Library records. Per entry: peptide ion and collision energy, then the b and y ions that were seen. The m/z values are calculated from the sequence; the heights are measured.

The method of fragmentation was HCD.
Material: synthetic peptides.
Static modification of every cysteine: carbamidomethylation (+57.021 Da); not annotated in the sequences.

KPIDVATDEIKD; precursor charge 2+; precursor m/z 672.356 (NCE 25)
Ion at 134.045, int. 1 <y1>;
Ion at 226.155, int. 11 <b2>;
Ion at 262.140, int. 61 <y2>;
Ion at 339.239, int. 11 <b3>;
Ion at 375.224, int. 27 <y3>;
Ion at 454.266, int. 12 <b4>;
Ion at 485.248, int. 6 <b9(2+)>;
Ion at 504.266, int. 12 <y4>;
Ion at 541.790, int. 2 <b10(2+)>;
Ion at 553.334, int. 11 <b5>;
Ion at 605.838, int. 16 <b11(2+)>;
Ion at 608.309, int. 40 <y11(2+)>;
Ion at 619.293, int. 5 <y5>;
Ion at 624.372, int. 8 <b6>;
Ion at 720.341, int. 7 <y6>;
Ion at 725.419, int. 4 <b7>;
Ion at 791.378, int. 13 <y7>;
Ion at 840.446, int. 16 <b8>;
Ion at 890.447, int. 11 <y8>;
Ion at 969.489, int. 55 <b9>;
Ion at 1005.474, int. 17 <y9>;
Ion at 1082.573, int. 100 <b10>;
Ion at 1118.558, int. 15 <y10>;
Ion at 1215.610, int. 29 <y11>

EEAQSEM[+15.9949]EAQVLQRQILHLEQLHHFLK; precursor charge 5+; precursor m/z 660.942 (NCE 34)
Ion at 147.113, int. 100 <y1>;
Ion at 204.136, int. 18 <y3(2+)>;
Ion at 259.092, int. 54 <b2>;
Ion at 260.197, int. 76 <y2>;
Ion at 330.130, int. 7 <b3>;
Ion at 407.265, int. 45 <y3>;
Ion at 434.575, int. 7 <y10(3+)>;
Ion at 458.188, int. 8 <b4>;
Ion at 544.324, int. 60 <y4>;
Ion at 582.830, int. 23 <y9(2+)>;
Ion at 647.371, int. 19 <y15(3+)>;
Ion at 651.359, int. 43 <y10(2+)>;
Ion at 681.383, int. 39 <y5>;
Ion at 685.065, int. 42 <y16(3+)>;
Ion at 707.901, int. 13 <y11(2+)>;
Ion at 718.088, int. 33 <y17(3+)>;
Ion at 760.774, int. 56 <y18(3+)>;
Ion at 784.453, int. 68 <y19(3+)>;
Ion at 794.467, int. 17 <y6>;
Ion at 827.468, int. 64 <y20(3+)>;
Ion at 828.473, int. 40 <y13(2+)>;
Ion at 876.479, int. 38 <y21(3+)>;
Ion at 922.526, int. 24 <y7>;
Ion at 1051.568, int. 38 <y8>;
Ion at 1076.629, int. 13 <y17(2+)>;
Ion at 1164.652, int. 21 <y9>

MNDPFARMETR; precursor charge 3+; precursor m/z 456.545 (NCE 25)
Ion at 175.119, int. 3 <y1>;
Ion at 246.091, int. 9 <b2>;
Ion at 276.167, int. 12 <y2>;
Ion at 346.679, int. 1 <y5(2+)>;
Ion at 361.118, int. 6 <b3>;
Ion at 382.198, int. 2 <y6(2+)>;
Ion at 455.732, int. 7 <y7(2+)>;
Ion at 504.258, int. 100 <y8(2+)>;
Ion at 536.250, int. 1 <y4>;
Ion at 561.772, int. 45 <y9(2+)>;
Ion at 618.793, int. 90 <y10(2+)>

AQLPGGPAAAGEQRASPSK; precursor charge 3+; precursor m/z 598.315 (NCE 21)
Ion at 147.113, int. 1 <y1>;
Ion at 200.103, int. 30 <b2>;
Ion at 313.187, int. 21 <b3>;
Ion at 331.198, int. 1 <y3>;
Ion at 410.240, int. 1 <b4>;
Ion at 524.283, int. 1 <b6>;
Ion at 551.286, int. 1 <y11(2+)>;
Ion at 635.331, int. 1 <y13(2+)>;
Ion at 663.842, int. 1 <y14(2+)>;
Ion at 692.352, int. 3 <y15(2+)>;
Ion at 731.873, int. 1 <b16(2+)>;
Ion at 740.879, int. 100 <y16(2+)>;
Ion at 797.421, int. 21 <y17(2+)>;
Ion at 861.450, int. 1 <y18(2+)>

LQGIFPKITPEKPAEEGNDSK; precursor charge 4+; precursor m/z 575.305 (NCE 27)
Ion at 147.113, int. 2 <y1>;
Ion at 234.145, int. 13 <y2>;
Ion at 242.150, int. 20 <b2>;
Ion at 299.171, int. 4 <b3>;
Ion at 392.739, int. 1 <b7(2+)>;
Ion at 412.255, int. 1 <b4>;
Ion at 434.205, int. 2 <y12(3+)>;
Ion at 449.281, int. 1 <b8(2+)>;
Ion at 463.215, int. 1 <y4>;
Ion at 467.888, int. 1 <y13(3+)>;
Ion at 473.709, int. 12 <y9(2+)>;
Ion at 499.805, int. 1 <b9(2+)>;
Ion at 520.236, int. 1 <y5>;
Ion at 537.757, int. 3 <y10(2+)>;
Ion at 548.281, int. 1 <y15(3+)>;
Ion at 559.324, int. 1 <b5>;
Ion at 580.632, int. 9 <y16(3+)>;
Ion at 602.278, int. 1 <y11(2+)>;
Ion at 629.655, int. 11 <y17(3+)>;
Ion at 649.279, int. 1 <y6>;
Ion at 650.804, int. 13 <y12(2+)>;
Ion at 667.349, int. 2 <y18(3+)>;
Ion at 686.357, int. 100 <y19(3+)>;
Ion at 689.025, int. 1 <b19(3+)>;
Ion at 701.328, int. 8 <y13(2+)>;
Ion at 729.043, int. 20 <y20(3+)>;
Ion at 757.870, int. 3 <y14(2+)>;
Ion at 778.321, int. 2 <y7>;
Ion at 784.472, int. 1 <b7>;
Ion at 821.918, int. 1 <y15(2+)>;
Ion at 849.358, int. 2 <y8>;
Ion at 870.444, int. 7 <y16(2+)>;
Ion at 918.499, int. 1 <b17(2+)>;
Ion at 943.978, int. 2 <y17(2+)>;
Ion at 946.411, int. 11 <y9>;
Ion at 998.603, int. 1 <b9>;
Ion at 1029.031, int. 1 <y19(2+)>;
Ion at 1074.506, int. 1 <y10>;
Ion at 1300.602, int. 1 <y12>

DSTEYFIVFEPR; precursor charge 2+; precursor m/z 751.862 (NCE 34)
Ion at 175.119, int. 11 <y1>;
Ion at 203.066, int. 7 <b2>;
Ion at 272.172, int. 91 <y2>;
Ion at 304.114, int. 4 <b3>;
Ion at 401.214, int. 18 <y3>;
Ion at 433.157, int. 13 <b4>;
Ion at 548.283, int. 54 <y4>;
Ion at 596.220, int. 7 <b5>;
Ion at 647.351, int. 88 <y5>;
Ion at 743.288, int. 5 <b6>;
Ion at 760.435, int. 77 <y6>;
Ion at 856.372, int. 2 <b7>;
Ion at 907.504, int. 100 <y7>;
Ion at 1070.567, int. 78 <y8>;
Ion at 1199.609, int. 25 <y9>;
Ion at 1300.657, int. 4 <y10>

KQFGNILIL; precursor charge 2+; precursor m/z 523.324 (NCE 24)
Ion at 132.102, int. 18 <y1>;
Ion at 245.186, int. 36 <y2>;
Ion at 257.161, int. 1 <b2>;
Ion at 288.150, int. 1 <b5(2+)>;
Ion at 344.692, int. 11 <b6(2+)>;
Ion at 358.270, int. 2 <y3>;
Ion at 401.235, int. 44 <b7(2+)>;
Ion at 404.229, int. 1 <b3>;
Ion at 457.777, int. 13 <b8(2+)>;
Ion at 461.251, int. 1 <b4>;
Ion at 471.354, int. 1 <y4>;
Ion at 575.294, int. 4 <b5>;
Ion at 688.378, int. 45 <b6>;
Ion at 789.487, int. 1 <y7>;
Ion at 801.462, int. 100 <b7>;
Ion at 914.546, int. 25 <b8>

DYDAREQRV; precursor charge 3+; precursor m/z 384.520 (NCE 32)
Ion at 118.086, int. 15 <y1>;
Ion at 274.187, int. 5 <y2>;
Ion at 344.198, int. 6 <y5(2+)>;
Ion at 379.717, int. 100 <y6(2+)>;
Ion at 402.246, int. 17 <y3>;
Ion at 437.230, int. 93 <y7(2+)>;
Ion at 518.762, int. 8 <y8(2+)>;
Ion at 531.289, int. 15 <y4>

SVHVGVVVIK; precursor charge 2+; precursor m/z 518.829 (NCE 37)
Ion at 147.113, int. 75 <y1>;
Ion at 187.108, int. 4 <b2>;
Ion at 260.197, int. 49 <y2>;
Ion at 324.167, int. 100 <b3>;
Ion at 339.700, int. 1 <b7(2+)>;
Ion at 359.265, int. 19 <y3>;
Ion at 423.235, int. 25 <b4>;
Ion at 425.779, int. 59 <y8(2+)>;
Ion at 458.334, int. 10 <y4>;
Ion at 475.313, int. 2 <y9(2+)>;
Ion at 480.257, int. 26 <b5>;
Ion at 557.402, int. 3 <y5>;
Ion at 579.325, int. 60 <b6>;
Ion at 614.424, int. 54 <y6>;
Ion at 678.393, int. 68 <b7>;
Ion at 713.492, int. 41 <y7>;
Ion at 777.462, int. 25 <b8>;
Ion at 850.551, int. 17 <y8>

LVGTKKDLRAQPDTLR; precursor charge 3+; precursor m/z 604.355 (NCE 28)
Ion at 175.119, int. 4 <y1>;
Ion at 213.160, int. 8 <b2>;
Ion at 270.181, int. 2 <b3>;
Ion at 288.203, int. 1 <y2>;
Ion at 301.169, int. 1 <y5(2+)>;
Ion at 371.229, int. 2 <b4>;
Ion at 389.251, int. 10 <y3>;
Ion at 478.767, int. 1 <y8(2+)>;
Ion at 499.324, int. 1 <b5>;
Ion at 504.278, int. 1 <y4>;
Ion at 506.319, int. 1 <b9(2+)>;
Ion at 535.309, int. 100 <y9(2+)>;
Ion at 592.823, int. 7 <y10(2+)>;
Ion at 601.330, int. 3 <y5>;
Ion at 605.867, int. 2 <b11(2+)>;
Ion at 627.419, int. 1 <b6>;
Ion at 656.870, int. 14 <y11(2+)>;
Ion at 711.907, int. 6 <b13(2+)>;
Ion at 720.918, int. 9 <y12(2+)>;
Ion at 729.389, int. 1 <y6>;
Ion at 742.446, int. 21 <b7>;
Ion at 762.431, int. 1 <b14(2+)>;
Ion at 771.442, int. 4 <y13(2+)>;
Ion at 799.952, int. 55 <y14(2+)>;
Ion at 818.973, int. 2 <b15(2+)>;
Ion at 849.487, int. 4 <y15(2+)>

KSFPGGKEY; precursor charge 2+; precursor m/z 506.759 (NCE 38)
Ion at 182.081, int. 23 <y1>;
Ion at 216.134, int. 10 <b2>;
Ion at 311.124, int. 2 <y2>;
Ion at 325.661, int. 14 <y6(2+)>;
Ion at 363.203, int. 10 <b3>;
Ion at 399.195, int. 1 <y7(2+)>;
Ion at 416.222, int. 3 <b8(2+)>;
Ion at 439.219, int. 11 <y3>;
Ion at 460.255, int. 1 <b4>;
Ion at 496.240, int. 8 <y4>;
Ion at 553.262, int. 15 <y5>;
Ion at 574.298, int. 5 <b6>;
Ion at 650.314, int. 100 <y6>;
Ion at 702.393, int. 8 <b7>;
Ion at 797.383, int. 14 <y7>;
Ion at 831.436, int. 2 <b8>;
Ion at 884.415, int. 6 <y8>

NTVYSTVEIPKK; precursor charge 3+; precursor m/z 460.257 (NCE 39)
Ion at 147.113, int. 22 <y1>;
Ion at 186.634, int. 1 <y3(2+)>;
Ion at 216.098, int. 14 <b2>;
Ion at 275.208, int. 18 <y2>;
Ion at 315.166, int. 7 <b3>;
Ion at 372.261, int. 100 <y3>;
Ion at 451.271, int. 1 <y8(2+)>;
Ion at 478.230, int. 1 <b4>;
Ion at 485.345, int. 14 <y4>;
Ion at 614.387, int. 15 <y5>;
Ion at 713.456, int. 8 <y6>;
Ion at 814.503, int. 5 <y7>;
Ion at 901.535, int. 8 <y8>;
Ion at 1064.599, int. 1 <y9>

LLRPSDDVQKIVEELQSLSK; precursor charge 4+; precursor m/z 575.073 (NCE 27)
Ion at 147.113, int. 4 <y1>;
Ion at 217.634, int. 1 <y4(2+)>;
Ion at 227.175, int. 5 <b2>;
Ion at 234.145, int. 19 <y2>;
Ion at 281.663, int. 8 <y5(2+)>;
Ion at 338.205, int. 11 <y6(2+)>;
Ion at 341.698, int. 5 <b6(2+)>;
Ion at 347.229, int. 9 <y3>;
Ion at 383.277, int. 11 <b3>;
Ion at 399.211, int. 12 <b7(2+)>;
Ion at 402.727, int. 1 <y7(2+)>;
Ion at 422.579, int. 2 <b11(3+)>;
Ion at 434.261, int. 63 <y4>;
Ion at 448.745, int. 12 <b8(2+)>;
Ion at 455.601, int. 2 <b12(3+)>;
Ion at 498.616, int. 6 <b13(3+)>;
Ion at 500.959, int. 1 <y13(3+)>;
Ion at 512.775, int. 4 <b9(2+)>;
Ion at 541.630, int. 4 <b14(3+)>;
Ion at 562.320, int. 79 <y5>;
Ion at 567.361, int. 2 <b5>;
Ion at 576.822, int. 8 <b10(2+)>;
Ion at 633.364, int. 30 <b11(2+)>;
Ion at 637.372, int. 6 <y11(2+)>;
Ion at 639.005, int. 2 <y17(3+)>;
Ion at 651.021, int. 2 <b17(3+)>;
Ion at 675.404, int. 26 <y6>;
Ion at 682.388, int. 8 <b6>;
Ion at 682.898, int. 29 <b12(2+)>;
Ion at 691.039, int. 29 <y18(3+)>;
Ion at 701.401, int. 18 <y12(2+)>;
Ion at 717.727, int. 2 <b19(3+)>;
Ion at 728.734, int. 28 <y19(3+)>;
Ion at 747.420, int. 46 <b13(2+)>;
Ion at 750.935, int. 7 <y13(2+)>;
Ion at 797.415, int. 36 <b7>;
Ion at 804.446, int. 20 <y7>;
Ion at 808.449, int. 4 <y14(2+)>;
Ion at 811.941, int. 100 <b14(2+)>;
Ion at 868.483, int. 22 <b15(2+)>;
Ion at 896.484, int. 9 <b8>;
Ion at 933.489, int. 9 <y8>;
Ion at 1024.542, int. 15 <b9>;
Ion at 1032.557, int. 5 <y9>;
Ion at 1032.570, int. 5 <b18(2+)>;
Ion at 1145.641, int. 3 <y10>;
Ion at 1152.637, int. 2 <b10>